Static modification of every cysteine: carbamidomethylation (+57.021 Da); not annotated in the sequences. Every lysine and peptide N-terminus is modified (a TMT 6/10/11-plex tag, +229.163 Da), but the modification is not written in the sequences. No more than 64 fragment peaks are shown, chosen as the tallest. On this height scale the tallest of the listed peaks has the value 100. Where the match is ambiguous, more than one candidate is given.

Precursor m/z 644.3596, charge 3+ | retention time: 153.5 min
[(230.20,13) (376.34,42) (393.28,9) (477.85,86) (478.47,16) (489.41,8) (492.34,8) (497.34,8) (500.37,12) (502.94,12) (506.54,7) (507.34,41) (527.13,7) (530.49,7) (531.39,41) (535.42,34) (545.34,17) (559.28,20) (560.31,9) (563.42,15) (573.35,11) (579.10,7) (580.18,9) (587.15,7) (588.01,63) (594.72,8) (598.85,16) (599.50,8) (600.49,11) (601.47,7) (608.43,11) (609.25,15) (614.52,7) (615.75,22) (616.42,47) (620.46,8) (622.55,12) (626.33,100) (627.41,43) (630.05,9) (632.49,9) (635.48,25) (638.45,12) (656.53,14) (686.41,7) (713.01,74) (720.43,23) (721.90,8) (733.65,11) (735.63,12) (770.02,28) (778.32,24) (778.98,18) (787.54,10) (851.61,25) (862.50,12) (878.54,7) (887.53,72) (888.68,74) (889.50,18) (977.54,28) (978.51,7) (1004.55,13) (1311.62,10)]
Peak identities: -
Peptide matches: none found

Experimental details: The sample analysed here came from Homo sapiens. Enzyme: trypsin. Tandem mass spectra were obtained on Orbitrap Fusion Lumos by means of CID fragmentation. Fragment tolerance: 0.5 m/z.